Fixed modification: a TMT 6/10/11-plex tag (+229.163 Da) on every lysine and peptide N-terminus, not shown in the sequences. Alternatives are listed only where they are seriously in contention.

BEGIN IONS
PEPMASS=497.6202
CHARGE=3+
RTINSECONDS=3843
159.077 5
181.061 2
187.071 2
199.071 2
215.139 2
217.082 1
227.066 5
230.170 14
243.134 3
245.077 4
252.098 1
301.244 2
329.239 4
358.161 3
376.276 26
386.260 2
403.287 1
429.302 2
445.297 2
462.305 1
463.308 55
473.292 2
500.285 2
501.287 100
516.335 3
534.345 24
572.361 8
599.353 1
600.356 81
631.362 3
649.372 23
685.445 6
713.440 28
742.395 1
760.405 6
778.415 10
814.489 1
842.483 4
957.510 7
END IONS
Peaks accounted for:
int. AS	159.077
int. DA	187.071
int. LE-28	215.139
int. ED-28	217.082
int. ED-18	227.066
intact tag	230.170
int. LE	243.134
int. ED	245.077
a1	301.244
b1	329.239
int. LED	358.161
y1	376.276
b2	386.260
y2-18	445.297
y2	463.308
a3	473.292
b3	501.287
y3-18	516.335
y3	534.345
a4	572.361
b4	600.356
y4-18	631.362
y4	649.372
a5	685.445
b5	713.440
y5-18	760.405
y5	778.415
a6	814.489
b6	842.483
b7	957.510
First choice: VGDVLEDASK, 99%
Mods: only the fixed ones | Chemical formula: C59[13C]8H113N13[15N]2O22 | Error: -0.4 ppm | Intensity explained: 97% | Bond coverage: 9 of 9 | Order not fixed by the main ion series: none

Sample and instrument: The sample comes from Drosophila melanogaster. Recorded for this sample: run type: fraction series; strain: w1118; material: thorax (skeletal muscle), male; mixed conditions: age 1 week and 8 weeks; fraction: 8. The digesting enzyme was trypsin. Data were collected with HCD fragmentation on Orbitrap Fusion.